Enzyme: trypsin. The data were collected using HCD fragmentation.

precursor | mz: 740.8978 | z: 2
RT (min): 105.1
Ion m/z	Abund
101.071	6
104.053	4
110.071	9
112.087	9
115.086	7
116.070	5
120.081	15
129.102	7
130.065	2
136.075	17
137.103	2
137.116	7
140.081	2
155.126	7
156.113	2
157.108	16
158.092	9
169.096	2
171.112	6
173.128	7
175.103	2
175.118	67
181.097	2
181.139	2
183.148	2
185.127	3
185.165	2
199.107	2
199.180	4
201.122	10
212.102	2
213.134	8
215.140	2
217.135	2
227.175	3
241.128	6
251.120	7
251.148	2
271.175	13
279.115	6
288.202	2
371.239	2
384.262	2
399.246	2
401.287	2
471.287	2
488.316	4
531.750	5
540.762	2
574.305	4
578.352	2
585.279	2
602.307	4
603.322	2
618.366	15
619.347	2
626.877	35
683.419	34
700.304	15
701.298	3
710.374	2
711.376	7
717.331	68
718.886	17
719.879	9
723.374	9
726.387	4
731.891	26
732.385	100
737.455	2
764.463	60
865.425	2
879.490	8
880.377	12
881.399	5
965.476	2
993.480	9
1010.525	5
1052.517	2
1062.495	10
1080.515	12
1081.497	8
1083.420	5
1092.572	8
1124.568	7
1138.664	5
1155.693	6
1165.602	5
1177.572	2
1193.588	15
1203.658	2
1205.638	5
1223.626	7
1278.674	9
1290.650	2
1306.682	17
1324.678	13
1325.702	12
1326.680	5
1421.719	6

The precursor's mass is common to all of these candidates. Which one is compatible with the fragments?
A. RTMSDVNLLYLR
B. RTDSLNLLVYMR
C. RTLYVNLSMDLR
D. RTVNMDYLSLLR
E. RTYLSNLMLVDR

D, that is, RTVNMDYLSLLR. Matched b and y ions stand at 6 for A, 4 for B, 7 for C, 17 for D and 5 for E.

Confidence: high, 99%
Explained peaks: 732.385 -> parent-NH3++, 717.331 -> b6, 175.118 -> y1, 764.463 -> y6, 731.891 -> parent-H2O++, 1306.682 -> b11, 136.075 -> Y immonium, 157.108 -> y1-H2O, 1193.588 -> b10, 700.304 -> b6-NH3, 1324.678 -> y11, 271.175 -> y2-NH3, 1080.515 -> b9, 1062.495 -> b9-H2O, 201.122 -> int. TV, 993.480 -> b8, 112.087 -> R-NH3 immonium, 1278.674 -> a11, 158.092 -> y1-NH3, 879.490 -> y7, 1124.568 -> y9, 173.128 -> int. TV-CO, 1223.626 -> y10, 241.128 -> b2-NH3, 1010.525 -> y8, 1205.638 -> y10-H2O, 531.750 -> b9-H2O++, 1165.602 -> a10, 602.307 -> b5, 488.316 -> y4, 104.053 -> M immonium, 199.180 -> int. LL-CO, 227.175 -> int. LL, 384.262 -> y3-NH3, 471.287 -> y4-NH3, 288.202 -> y2, 540.762 -> b9++, 603.322 -> y10-H2O++, 401.287 -> y3, 1052.517 -> a9, 585.279 -> b5-NH3